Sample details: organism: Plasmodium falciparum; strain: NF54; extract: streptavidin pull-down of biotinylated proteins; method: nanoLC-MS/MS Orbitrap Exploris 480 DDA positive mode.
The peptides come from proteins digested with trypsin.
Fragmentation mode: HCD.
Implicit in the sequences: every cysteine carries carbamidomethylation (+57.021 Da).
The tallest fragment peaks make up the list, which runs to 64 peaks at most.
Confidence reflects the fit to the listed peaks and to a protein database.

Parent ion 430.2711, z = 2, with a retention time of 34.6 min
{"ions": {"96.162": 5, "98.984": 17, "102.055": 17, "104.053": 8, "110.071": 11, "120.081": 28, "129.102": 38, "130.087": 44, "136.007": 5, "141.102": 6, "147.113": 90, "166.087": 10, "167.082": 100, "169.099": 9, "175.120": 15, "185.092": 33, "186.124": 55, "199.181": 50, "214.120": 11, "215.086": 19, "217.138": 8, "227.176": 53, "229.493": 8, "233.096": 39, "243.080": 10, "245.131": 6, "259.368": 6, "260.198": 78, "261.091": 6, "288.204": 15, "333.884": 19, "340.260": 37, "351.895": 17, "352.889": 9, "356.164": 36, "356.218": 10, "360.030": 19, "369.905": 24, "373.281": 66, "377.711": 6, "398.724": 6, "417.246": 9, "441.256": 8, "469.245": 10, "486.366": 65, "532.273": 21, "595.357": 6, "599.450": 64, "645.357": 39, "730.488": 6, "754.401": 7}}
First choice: EMLLLIK (prob. 99%)
Modified residues: none
Calculated mass: 858.5249 Da
Precursor error: +3.2 ppm
Bond coverage: 6 of 6
Neutral mass: 858.528 Da
Stretches of unproven order: none
Explained peaks: 147.113 is y1 +K; 260.198 is y2 +I; 373.281 is y3 +L; 486.366 is y4 +L; 599.450 is y5 +L; 730.488 is y6 +M; 261.091 is b2 +EM; 129.102 is y1-H2O; 130.087 is y1-NH3; 243.080 is b2-H2O; 356.164 is b3-H2O; 469.245 is b4-H2O; 102.055 is a1; 233.096 is a2; 199.181 is LL-CO internal; 217.138 is ML-CO internal; 227.176 is LL internal; 245.131 is ML internal; 340.260 is LLL internal; 104.053 is imm. M